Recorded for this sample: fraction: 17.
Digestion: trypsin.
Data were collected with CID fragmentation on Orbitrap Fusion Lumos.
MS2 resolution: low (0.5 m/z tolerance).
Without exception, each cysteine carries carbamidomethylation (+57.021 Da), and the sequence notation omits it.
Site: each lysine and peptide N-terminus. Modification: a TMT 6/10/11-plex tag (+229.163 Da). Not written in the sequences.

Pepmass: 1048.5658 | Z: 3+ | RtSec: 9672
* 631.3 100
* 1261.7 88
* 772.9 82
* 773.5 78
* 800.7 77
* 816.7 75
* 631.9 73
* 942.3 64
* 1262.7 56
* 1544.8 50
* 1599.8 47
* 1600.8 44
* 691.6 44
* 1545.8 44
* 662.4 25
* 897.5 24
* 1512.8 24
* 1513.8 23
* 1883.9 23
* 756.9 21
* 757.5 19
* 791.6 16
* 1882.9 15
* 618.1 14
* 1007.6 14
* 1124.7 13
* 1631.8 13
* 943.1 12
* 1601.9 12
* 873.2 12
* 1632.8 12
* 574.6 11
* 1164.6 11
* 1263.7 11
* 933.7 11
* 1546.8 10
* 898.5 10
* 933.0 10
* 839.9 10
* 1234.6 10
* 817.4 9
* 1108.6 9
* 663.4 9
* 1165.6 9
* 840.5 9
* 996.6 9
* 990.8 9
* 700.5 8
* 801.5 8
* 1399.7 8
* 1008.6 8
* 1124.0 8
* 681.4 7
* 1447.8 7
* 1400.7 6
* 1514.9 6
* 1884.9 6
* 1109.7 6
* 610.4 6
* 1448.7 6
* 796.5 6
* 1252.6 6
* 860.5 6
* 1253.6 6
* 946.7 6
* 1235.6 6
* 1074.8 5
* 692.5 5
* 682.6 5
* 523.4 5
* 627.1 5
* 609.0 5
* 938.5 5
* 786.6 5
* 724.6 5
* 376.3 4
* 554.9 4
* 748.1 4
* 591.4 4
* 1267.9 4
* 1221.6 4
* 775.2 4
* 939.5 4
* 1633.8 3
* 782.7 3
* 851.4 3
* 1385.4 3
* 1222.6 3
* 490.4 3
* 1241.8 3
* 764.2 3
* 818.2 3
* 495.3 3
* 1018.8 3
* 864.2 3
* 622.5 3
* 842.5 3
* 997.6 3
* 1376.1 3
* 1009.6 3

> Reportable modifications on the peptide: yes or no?
No, nothing to report.

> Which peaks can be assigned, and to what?
376.3 -> y1 | 523.4 -> y2 | 610.4 -> y3 | 681.4 -> y4 | 796.5 -> y5 | 897.5 -> y6 | 996.6 -> y7 | 1164.6 -> y9 | 1261.7 -> y10 | 631.3 -> y10^2+ | 1447.8 -> y11 | 1544.8 -> y12 | 772.9 -> y12^2+ | 1631.8 -> y13 | 816.7 -> y13^2+ | 873.2 -> y14^2+ | 946.7 -> y15^2+ | 1018.8 -> y17^2+ | 1241.8 -> y21^2+ | 490.4 -> b2 | 591.4 -> b3 | 662.4 -> b4 | 860.5 -> b6 | 1007.6 -> b7 | 1108.6 -> b8 | 1252.6 -> b10 | 1399.7 -> b11 | 700.5 -> b11^2+ | 1512.8 -> b12 | 756.9 -> b12^2+ | 1599.8 -> b13 | 800.7 -> b13^2+ | 1882.9 -> b15 | 942.3 -> b15^2+ | 990.8 -> b16^2+ | 842.5 -> b6-H2O | 1234.6 -> b10-H2O | 748.1 -> b12-H2O^2+ | 791.6 -> b13-H2O^2+ | 839.9 -> b14-H2O^2+ | 933.0 -> b15-H2O^2+ | 898.5 -> y6 iso1 | 997.6 -> y7 iso1 | 1008.6 -> b7 iso1 | 1109.7 -> b8 iso1 | 1235.6 -> b10-H2O iso1 | 1253.6 -> b10 iso1 | 1262.7 -> y10 iso1 | 1400.7 -> b11 iso1 | 1448.7 -> y11 iso1 | 1513.8 -> b12 iso1 | 1545.8 -> y12 iso1 | 1600.8 -> b13 iso1 | 1632.8 -> y13 iso1

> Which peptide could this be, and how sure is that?
LFTAPTFTGSFLSPWPPAVTDASFK [0.99]

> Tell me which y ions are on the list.
y1, y2, y3, y4, y5, y6, y7, y9, y10, y11, y12, y13, y14, y15, y17 and y21.

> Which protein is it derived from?
Sphingomyelin phosphodiesterase 4 (SMPD4, Q9NXE4), residues 542 to 566.

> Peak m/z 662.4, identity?
Assignment for m/z 662.4: b4, i.e. the first 4 residues (LFTA), charge 1+.

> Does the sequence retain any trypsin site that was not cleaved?
Missed cleavages: none.